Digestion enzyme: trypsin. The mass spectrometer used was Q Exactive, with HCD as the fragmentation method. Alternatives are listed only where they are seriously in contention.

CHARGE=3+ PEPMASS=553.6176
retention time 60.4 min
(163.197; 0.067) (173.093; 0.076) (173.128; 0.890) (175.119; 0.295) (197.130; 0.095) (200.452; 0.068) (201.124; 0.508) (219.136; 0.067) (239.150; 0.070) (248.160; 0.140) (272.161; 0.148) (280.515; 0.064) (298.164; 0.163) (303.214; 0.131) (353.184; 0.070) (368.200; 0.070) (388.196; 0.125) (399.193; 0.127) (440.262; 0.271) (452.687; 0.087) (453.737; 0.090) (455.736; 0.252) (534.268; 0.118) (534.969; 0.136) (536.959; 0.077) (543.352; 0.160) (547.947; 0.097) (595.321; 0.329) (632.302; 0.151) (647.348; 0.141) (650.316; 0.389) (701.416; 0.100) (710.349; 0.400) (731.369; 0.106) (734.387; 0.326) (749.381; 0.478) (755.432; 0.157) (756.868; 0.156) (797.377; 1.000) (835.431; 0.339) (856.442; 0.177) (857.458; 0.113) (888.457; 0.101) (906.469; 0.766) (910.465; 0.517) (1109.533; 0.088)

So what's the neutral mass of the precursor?
It is 1657.831 Da, since (m/z − 1.00728) × 3 gives that value.

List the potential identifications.
KQYETVLSDYEKR, 0.99

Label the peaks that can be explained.
internal TV-CO = 173.13, y(1) = 175.12, internal TV = 201.12, b(2)-H2O = 239.15, y(4)²⁺ = 298.16, y(2) = 303.21, y(6)²⁺ = 399.19, y(7)²⁺ = 455.74, p-NH3³⁺ = 547.95, y(4) = 595.32, b(5)-H2O = 632.30, b(5) = 650.32, y(5) = 710.35, b(6)-H2O = 731.37, b(6) = 749.38, y(12)-H2O²⁺ = 756.87, y(6) = 797.38, y(7) = 910.47

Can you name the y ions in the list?
y1, y2, y4, y5, y6 and y7.

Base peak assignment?
The signal at m/z 797.377 is annotated y(6): the last 6 residues (SDYEKR), charge 1+.

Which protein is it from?
Ribonucleoside-diphosphate reductase subunit beta (nrdB, O67475), residues 72 to 84.

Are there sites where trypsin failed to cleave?
Missed sites: 2, after K1 and K12.